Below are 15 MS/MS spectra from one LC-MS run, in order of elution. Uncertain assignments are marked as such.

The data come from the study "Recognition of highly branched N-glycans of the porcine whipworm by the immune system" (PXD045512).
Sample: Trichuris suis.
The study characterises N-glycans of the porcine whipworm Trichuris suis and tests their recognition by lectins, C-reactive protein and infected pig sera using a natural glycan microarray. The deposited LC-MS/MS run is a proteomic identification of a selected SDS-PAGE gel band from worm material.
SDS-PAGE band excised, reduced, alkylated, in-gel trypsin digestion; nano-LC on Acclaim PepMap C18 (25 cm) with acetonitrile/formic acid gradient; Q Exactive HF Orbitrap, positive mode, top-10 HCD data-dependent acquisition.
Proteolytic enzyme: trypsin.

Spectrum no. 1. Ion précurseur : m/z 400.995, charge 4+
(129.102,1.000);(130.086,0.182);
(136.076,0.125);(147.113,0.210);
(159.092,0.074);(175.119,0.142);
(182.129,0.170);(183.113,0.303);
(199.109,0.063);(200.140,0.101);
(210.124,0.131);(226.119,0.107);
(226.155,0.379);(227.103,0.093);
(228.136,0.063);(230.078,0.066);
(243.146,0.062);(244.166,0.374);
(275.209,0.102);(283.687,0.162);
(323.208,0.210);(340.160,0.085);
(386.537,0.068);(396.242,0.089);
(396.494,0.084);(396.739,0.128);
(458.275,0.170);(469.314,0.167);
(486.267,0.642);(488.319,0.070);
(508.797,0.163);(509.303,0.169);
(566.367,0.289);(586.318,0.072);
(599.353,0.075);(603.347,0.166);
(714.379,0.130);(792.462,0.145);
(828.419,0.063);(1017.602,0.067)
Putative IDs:
1. QVINKPKPEPPKPK at M+1 (strong)
Share of listed intensity explained: 62%; Protein's organism: Trichuris suis; Residues the ladder does not order: Q1-V2, I3-K5, P6-K7, P8-E9, P11-K12
Fragment matches: y1-18 = 129.102, y1-17 = 130.086, y1 = 147.113, int(PE-28) = 199.109, a2 = 200.140, b2-18 = 210.124, y2-18 = 226.155, int(PE) = 227.103, b2 = 228.136, int(NK) = 243.146, y2 = 244.166, y5(2+) = 283.687, b3-18 = 323.208, precursor-18(4+) = 396.242, precursor-18(4+) isotope = 396.494, y7(2+) = 396.739, y4 = 469.314, b9-18(2+) = 508.797, y9(2+) = 509.303, y5 = 566.367, y7 = 792.462, y9 = 1017.602

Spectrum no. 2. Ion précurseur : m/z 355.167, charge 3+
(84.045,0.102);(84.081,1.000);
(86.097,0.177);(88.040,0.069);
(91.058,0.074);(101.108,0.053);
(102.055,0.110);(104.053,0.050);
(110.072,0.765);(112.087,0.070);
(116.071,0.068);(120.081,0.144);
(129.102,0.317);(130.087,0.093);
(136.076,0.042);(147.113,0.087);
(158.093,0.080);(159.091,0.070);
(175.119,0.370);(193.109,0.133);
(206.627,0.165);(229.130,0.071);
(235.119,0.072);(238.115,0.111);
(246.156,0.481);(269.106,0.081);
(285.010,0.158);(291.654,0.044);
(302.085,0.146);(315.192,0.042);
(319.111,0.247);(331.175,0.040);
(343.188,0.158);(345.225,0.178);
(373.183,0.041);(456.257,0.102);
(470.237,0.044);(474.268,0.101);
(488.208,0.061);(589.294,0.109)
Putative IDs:
1. RWPADM[+15.9949]DR at M+1 (very weak)
Fragment matches: imm(D) = 88.040, imm(M) = 104.053, imm(R-17) = 112.087, y1-17 = 158.093, imm(W) = 159.091, y1 = 175.119, a2 = 315.192, b2 = 343.188, y3-64 = 373.183, y4-64 = 488.208

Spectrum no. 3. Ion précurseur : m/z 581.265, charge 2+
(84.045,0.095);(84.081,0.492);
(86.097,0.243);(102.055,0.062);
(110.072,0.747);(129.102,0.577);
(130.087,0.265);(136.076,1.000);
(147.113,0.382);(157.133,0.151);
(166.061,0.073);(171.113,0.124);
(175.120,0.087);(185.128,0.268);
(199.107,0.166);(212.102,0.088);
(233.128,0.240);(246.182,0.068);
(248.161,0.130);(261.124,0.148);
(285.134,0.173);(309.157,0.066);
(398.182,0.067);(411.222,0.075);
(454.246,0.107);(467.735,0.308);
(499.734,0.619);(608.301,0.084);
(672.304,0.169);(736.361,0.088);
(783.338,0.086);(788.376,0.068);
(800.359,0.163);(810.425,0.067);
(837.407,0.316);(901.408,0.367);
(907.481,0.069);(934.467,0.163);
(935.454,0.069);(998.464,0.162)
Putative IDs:
1. YPTQNM[+15.9949]YTK (very strong)
Share of listed intensity explained: 72%; Specificity: one end was not made by the enzyme; Residues the ladder does not order: N5-M6
Fragment matches: imm(Q-17) = 84.045, imm(K-17) = 84.081, y1-18 = 129.102, y1-17 = 130.087, imm(Y) = 136.076, y1 = 147.113, int(PT-28) = 171.113, int(PT) = 199.107, a2 = 233.128, y2 = 248.161, b2 = 261.124, y3 = 411.222, y8-64(2+) = 467.735, y8(2+) = 499.734, y5-64 = 608.301, y5 = 672.304, y6-64 = 736.361, y6-17 = 783.338, y6 = 800.359, y7-64 = 837.407, y7 = 901.408, y8-64 = 934.467, y8 = 998.464

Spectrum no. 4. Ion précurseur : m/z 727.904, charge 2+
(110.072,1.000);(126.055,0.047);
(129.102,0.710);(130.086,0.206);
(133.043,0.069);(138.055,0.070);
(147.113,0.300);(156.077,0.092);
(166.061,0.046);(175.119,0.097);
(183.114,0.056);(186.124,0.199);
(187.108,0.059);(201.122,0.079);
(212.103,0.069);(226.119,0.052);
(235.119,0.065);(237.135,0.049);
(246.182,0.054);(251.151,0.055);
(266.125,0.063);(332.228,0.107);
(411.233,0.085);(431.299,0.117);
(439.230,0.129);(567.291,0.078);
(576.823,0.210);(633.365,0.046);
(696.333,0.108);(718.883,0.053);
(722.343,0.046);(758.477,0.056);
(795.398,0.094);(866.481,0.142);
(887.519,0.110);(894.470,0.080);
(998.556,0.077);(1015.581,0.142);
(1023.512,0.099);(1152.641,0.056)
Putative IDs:
1. STLHQEVVEVGKK at M+1 (very strong)
Share of listed intensity explained: 78%; Protein's organism: Trichuris suis; Residues the ladder does not order: S1-T2, G11-K12
Fragment matches: imm(H) = 110.072, y1-18 = 129.102, y1-17 = 130.086, y1 = 147.113, int(GK) = 186.124, int(LH) = 251.151, int(HQ) = 266.125, y3 = 332.228, a4 = 411.233, y4 = 431.299, b4 = 439.230, b5 = 567.291, y10(2+) = 576.823, y11(2+) = 633.365, b6 = 696.333, y7 = 758.477, b7 = 795.398, y8 = 887.519, b8 = 894.470, y9-17 = 998.556, y9 = 1015.581, b9 = 1023.512, y10 = 1152.641

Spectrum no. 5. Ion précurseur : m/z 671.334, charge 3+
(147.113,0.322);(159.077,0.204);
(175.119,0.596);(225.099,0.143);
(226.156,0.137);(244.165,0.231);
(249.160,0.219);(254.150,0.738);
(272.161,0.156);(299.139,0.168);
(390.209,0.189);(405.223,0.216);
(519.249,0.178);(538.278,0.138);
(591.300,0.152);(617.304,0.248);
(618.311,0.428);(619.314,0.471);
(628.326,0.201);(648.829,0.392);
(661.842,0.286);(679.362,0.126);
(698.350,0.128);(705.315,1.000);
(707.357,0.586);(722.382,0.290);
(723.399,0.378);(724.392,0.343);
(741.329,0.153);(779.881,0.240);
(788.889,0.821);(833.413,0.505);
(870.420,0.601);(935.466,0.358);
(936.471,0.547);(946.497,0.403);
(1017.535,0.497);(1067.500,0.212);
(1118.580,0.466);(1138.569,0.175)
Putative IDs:
1. GTLYYASHTALKGEEQSR at M+1 (very strong)
Share of listed intensity explained: 64%; Protein's organism: Trichuris suis; Residues the ladder does not order: G1-T2, A6-S7, G13-E14, Q16-S17
Fragment matches: b2 = 159.077, y1 = 175.119, int(SH) = 225.099, a3 = 244.165, b3-18 = 254.150, b3 = 272.161, y3 = 390.209, y4 = 519.249, y16(3+) = 618.311, y11-18(2+) = 619.314, y11(2+) = 628.326, y13-18(2+) = 698.350, y6 = 705.315, y13(2+) = 707.357, y14-18(2+) = 779.881, y14(2+) = 788.889, y7 = 833.413, y15(2+) = 870.420, y8 = 946.497, y9 = 1017.535, y10 = 1118.580

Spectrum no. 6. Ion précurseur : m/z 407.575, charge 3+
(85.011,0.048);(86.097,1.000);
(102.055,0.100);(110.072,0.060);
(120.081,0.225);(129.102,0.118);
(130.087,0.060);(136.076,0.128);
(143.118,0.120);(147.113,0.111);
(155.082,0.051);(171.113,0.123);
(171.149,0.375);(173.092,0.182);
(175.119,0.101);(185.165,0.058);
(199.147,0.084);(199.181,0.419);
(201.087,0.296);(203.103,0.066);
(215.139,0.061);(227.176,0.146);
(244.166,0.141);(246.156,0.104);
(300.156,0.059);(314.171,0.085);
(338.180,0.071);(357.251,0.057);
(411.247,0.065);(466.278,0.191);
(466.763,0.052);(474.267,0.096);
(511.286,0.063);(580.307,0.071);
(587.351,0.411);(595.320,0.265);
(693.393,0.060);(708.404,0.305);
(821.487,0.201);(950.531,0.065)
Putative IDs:
1. VVAELLEYRK at M+1 (very strong)
Share of listed intensity explained: 73%; Residues the ladder does not order: Y8-R9
Fragment matches: imm(L/I) = 86.097, imm(E) = 102.055, y1-18 = 129.102, y1-17 = 130.087, imm(Y) = 136.076, int(VA-28) = 143.118, y1 = 147.113, int(VA) = 171.113, a2 = 171.149, int(AE-28) = 173.092, b2 = 199.147, int(LL-28) = 199.181, int(AE) = 201.087, int(LL) = 227.176, int(VAE) = 300.156, int(AEL) = 314.171, y6(2+) = 411.247, y3 = 466.278, y7-18(2+) = 466.763, y8(2+) = 511.286, y4 = 595.320, y5 = 708.404, y6 = 821.487, y7 = 950.531

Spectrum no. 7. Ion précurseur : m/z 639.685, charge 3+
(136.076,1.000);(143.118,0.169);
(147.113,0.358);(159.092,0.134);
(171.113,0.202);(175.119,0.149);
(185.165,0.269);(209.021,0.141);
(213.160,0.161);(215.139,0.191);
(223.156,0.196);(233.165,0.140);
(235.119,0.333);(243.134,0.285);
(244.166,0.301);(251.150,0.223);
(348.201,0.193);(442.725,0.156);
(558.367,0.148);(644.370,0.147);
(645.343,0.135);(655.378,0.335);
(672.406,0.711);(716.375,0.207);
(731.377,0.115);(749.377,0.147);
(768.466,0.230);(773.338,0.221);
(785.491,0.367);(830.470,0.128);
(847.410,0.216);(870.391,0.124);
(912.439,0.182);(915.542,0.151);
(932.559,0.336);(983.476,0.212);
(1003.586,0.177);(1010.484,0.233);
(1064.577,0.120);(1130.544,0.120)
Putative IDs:
1. IRAAFEGLQSLLNNSQR (very weak)
2. LEIVGKDVLDKIDDGSAK at M+2 (very weak)
Another sequence also explains some of the peaks.
Fragment matches for the leading candidate: y1 = 175.119, y6 = 731.377

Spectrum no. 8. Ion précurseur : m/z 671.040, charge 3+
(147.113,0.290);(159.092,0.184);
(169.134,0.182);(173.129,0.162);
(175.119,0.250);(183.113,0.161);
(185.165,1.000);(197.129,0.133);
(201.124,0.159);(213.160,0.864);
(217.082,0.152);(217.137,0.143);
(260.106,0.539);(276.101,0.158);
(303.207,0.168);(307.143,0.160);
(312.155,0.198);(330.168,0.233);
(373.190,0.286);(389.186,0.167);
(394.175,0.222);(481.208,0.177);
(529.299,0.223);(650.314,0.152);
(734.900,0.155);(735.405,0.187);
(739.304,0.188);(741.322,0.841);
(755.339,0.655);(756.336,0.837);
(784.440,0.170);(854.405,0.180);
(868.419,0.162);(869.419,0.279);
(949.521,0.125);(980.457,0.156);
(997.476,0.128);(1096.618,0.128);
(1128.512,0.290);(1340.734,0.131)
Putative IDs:
1. ISELVQMISNRPIPEGVK at M+1 (very strong)
Share of listed intensity explained: 22%; Protein's organism: Trichuris suis; Residues the ladder does not order: I1-S2, M7-I8, S9-I13, P14-E15, G16-V17
Fragment matches: y1 = 147.113, a2 = 173.129, b2-18 = 183.113, b2 = 201.124, y3 = 303.207, b3-18 = 312.155, b3 = 330.168, y5 = 529.299, y13(2+) = 734.900, y13(2+) isotope = 735.405, y14(2+) = 784.440, y10 = 1096.618, y12 = 1340.734

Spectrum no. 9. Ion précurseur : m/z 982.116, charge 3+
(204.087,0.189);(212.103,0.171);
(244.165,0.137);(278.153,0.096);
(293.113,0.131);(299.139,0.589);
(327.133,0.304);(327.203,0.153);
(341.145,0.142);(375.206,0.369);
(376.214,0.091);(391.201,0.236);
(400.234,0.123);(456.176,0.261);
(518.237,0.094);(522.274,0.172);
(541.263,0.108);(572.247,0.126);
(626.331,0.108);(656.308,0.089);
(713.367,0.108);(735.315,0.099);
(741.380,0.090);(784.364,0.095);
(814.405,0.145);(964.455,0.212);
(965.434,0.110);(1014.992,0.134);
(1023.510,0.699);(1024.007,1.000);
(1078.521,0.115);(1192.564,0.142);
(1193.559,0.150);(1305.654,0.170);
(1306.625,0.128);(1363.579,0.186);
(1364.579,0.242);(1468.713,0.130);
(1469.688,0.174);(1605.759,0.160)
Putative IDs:
1. YYEVN[+0.9840]NDPPFVHYINTYTSPEPQR (weak)
2. YYEVNN[+0.9840]DPPFVHYINTYTSPEPQR (very weak)
3. YYEVNNDPPFVHYINTYTSPEPQR at M+1 (very weak)
Fragment matches for the leading candidate: a2 = 299.139, b2 = 327.133, int(YIN) = 391.201, y3 = 400.234, b3 = 456.176, y5 = 626.331, y6 = 713.367, int(PPFVHY) = 741.380, y7 = 814.405, y17-17(2+) = 1014.992, y17(2+) = 1023.510, y17(2+) isotope = 1024.007, y9 = 1078.521, y10 = 1192.564, y10 isotope = 1193.559, y11 = 1305.654, y12 = 1468.713, y13 = 1605.759

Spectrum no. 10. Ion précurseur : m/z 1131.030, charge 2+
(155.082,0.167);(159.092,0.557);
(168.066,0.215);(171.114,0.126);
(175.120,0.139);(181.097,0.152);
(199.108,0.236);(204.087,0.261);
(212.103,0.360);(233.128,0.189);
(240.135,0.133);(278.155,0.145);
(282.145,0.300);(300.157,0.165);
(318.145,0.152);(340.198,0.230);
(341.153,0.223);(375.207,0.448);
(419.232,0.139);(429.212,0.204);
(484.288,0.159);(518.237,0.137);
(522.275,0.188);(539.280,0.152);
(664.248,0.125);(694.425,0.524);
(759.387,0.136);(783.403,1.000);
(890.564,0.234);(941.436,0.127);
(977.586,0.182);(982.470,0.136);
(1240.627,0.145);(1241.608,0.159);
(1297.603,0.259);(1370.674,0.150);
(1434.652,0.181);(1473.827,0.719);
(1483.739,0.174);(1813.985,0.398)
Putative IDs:
1. SDPFGC[+57.0215]ILESGEAIPFGATYK at M+2 (weak)
Fragment matches: y5 = 539.280, b6 = 664.248, y7 = 783.403, y12 = 1240.627

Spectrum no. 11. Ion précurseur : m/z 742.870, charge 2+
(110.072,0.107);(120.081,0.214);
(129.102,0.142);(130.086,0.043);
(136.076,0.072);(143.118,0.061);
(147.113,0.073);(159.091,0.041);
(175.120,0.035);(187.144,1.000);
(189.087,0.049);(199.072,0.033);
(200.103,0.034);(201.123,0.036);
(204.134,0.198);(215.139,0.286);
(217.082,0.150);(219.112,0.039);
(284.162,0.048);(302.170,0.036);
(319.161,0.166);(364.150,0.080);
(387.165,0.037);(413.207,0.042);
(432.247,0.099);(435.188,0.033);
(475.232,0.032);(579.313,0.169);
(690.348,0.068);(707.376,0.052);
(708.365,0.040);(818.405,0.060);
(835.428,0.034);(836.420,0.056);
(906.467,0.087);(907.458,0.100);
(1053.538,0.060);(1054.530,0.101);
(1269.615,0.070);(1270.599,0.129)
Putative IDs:
1. TLSEFAQQFLDGK at M+1 (weak)
2. TLSEFAQ[+0.9840]QFLDGK (very weak)
Deamidation and a 13C precursor both add about 1 Da.
Protein's organism: Trichuris suis
Fragment matches for the leading candidate: imm(F) = 120.081, y1-18 = 129.102, y1-17 = 130.086, y1 = 147.113, a2 = 187.144, int(SE-28) = 189.087, int(SE-18) = 199.072, int(AQ) = 200.103, int(LS) = 201.123, y2 = 204.134, b2 = 215.139, int(SE) = 217.082, int(FA) = 219.112, b3-18 = 284.162, b3 = 302.170, y3 = 319.161, int(SEF) = 364.150, b4-18 = 413.207, y4 = 432.247, int(SEFA) = 435.188, int(FAQQ) = 475.232, y5 = 579.313, y6-17 = 690.348, y6 = 707.376, y7-17 = 818.405, y7 = 835.428, y8 = 906.467, y9 = 1053.538, y11 = 1269.615

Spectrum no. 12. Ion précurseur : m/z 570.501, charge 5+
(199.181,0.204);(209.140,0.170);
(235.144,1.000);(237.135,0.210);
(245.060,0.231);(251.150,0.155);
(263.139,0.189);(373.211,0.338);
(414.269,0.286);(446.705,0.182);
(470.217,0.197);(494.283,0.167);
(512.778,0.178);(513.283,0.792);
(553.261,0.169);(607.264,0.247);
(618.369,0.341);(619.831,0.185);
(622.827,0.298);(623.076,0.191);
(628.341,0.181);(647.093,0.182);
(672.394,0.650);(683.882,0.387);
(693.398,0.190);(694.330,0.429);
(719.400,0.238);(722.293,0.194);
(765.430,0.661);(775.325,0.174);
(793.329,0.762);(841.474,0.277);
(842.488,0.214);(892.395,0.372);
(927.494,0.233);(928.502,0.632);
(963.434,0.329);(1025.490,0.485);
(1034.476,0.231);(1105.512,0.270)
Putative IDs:
1. VYPPWSSIRDISVKIAAAVADHC[+57.0215]YK at M+2 (strong)
Share of listed intensity explained: 32%; Residues the ladder does not order: V1-Y2, P3-I15, H22-K25
Fragment matches: a2 = 235.144, b2 = 263.139, y7(2+) = 446.705, y10(2+) = 553.261, y4 = 607.264, y5 = 722.293, y6-18 = 775.325, y6 = 793.329, y7 = 892.395, y8 = 963.434, y9 = 1034.476, y10 = 1105.512

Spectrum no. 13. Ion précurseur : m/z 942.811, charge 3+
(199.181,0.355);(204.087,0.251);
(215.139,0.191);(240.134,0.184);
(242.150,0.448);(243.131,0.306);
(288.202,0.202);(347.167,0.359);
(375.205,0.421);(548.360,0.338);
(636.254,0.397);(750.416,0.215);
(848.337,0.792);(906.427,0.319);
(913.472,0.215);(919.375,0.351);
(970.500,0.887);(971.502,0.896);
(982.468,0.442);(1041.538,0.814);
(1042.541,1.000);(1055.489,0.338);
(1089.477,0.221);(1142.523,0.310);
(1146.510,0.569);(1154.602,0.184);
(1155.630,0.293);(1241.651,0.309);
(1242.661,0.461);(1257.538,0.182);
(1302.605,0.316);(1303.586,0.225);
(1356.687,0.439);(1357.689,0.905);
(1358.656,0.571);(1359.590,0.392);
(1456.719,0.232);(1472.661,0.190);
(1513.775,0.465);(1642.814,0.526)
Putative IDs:
1. LLGGFPEVEHVFVVGVGGLAPDSSDGDR at M+1 (strong)
Share of listed intensity explained: 28%; Protein's organism: Trichuris suis; Residues the ladder does not order: L2-V14, G15-V16, G18-L19, P21-D22, S23-D25, G26-R28
Fragment matches: a2 = 199.181, int(GLA) = 242.150, y3 = 347.167, int(LGGF) = 375.205, y6 = 636.254, y8 = 848.337, y9 = 919.375, y11 = 1089.477, y12 = 1146.510, y14 = 1302.605, y27(2+) = 1356.687

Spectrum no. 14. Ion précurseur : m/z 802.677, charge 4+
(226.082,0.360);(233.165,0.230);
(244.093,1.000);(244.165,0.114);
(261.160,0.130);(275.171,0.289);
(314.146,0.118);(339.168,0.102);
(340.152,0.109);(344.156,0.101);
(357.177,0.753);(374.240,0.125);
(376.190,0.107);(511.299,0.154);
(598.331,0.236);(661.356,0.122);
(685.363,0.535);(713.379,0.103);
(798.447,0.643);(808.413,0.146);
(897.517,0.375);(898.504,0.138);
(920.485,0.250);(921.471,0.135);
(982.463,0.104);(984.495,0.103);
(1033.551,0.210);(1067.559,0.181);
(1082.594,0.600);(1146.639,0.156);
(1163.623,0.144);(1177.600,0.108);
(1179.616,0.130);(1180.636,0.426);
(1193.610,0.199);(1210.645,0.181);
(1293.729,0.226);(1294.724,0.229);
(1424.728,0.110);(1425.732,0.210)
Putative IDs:
1. NELFLDVIEHVNLLMSQQGQVLSSHVAGK at M+2 (moderate)
2. NELFLDVIEHVN[+0.9840]LLMSQQGQVLSSHVAGK at M+1 (very weak)
Deamidation and a 13C precursor both add about 1 Da.
Fragment matches for the leading candidate: b2-18 = 226.082, int(LF-28) = 233.165, b2 = 244.093, int(LF) = 261.160, y3 = 275.171, int(QQG) = 314.146, b3-18 = 339.168, b3-17 = 340.152, int(SQQ) = 344.156, b3 = 357.177, y4 = 374.240, y5 = 511.299, y6 = 598.331, y7 = 685.363, y14(2+) = 713.379, y8 = 798.447, y9 = 897.517, y11 = 1082.594, y22-17(2+) = 1179.616, y12 = 1210.645, y14 = 1425.732

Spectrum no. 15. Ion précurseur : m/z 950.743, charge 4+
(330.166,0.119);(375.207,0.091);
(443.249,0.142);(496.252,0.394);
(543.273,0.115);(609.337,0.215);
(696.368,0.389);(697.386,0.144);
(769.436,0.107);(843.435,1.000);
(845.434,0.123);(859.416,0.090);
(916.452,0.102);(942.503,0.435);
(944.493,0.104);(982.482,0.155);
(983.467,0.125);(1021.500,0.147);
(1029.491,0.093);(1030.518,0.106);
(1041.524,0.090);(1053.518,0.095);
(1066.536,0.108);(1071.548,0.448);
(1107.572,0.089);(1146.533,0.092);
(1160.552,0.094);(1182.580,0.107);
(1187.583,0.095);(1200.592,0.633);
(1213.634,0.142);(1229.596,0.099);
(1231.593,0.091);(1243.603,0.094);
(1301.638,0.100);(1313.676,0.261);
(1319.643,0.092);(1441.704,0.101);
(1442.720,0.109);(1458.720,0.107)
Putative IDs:
1. LLTDLNVMPSIAASHHDISTIQQLEEVFSLSFSR at M+1 (moderate)
2. LLTDLNVMPSIAASHHDISTIQQ[+0.9840]LEEVFSLSFSR (very weak)
Deamidation and a 13C precursor both add about 1 Da.
Protein's organism: Trichuris suis
Fragment matches for the leading candidate: int(LTD) = 330.166, b4 = 443.249, y4 = 496.252, y5 = 609.337, y6 = 696.368, b7 = 769.436, y7 = 843.435, y8 = 942.503, y18-17(2+) = 1041.524, y9 = 1071.548, y10-18 = 1182.580, y10 = 1200.592, y23(2+) = 1301.638, y11 = 1313.676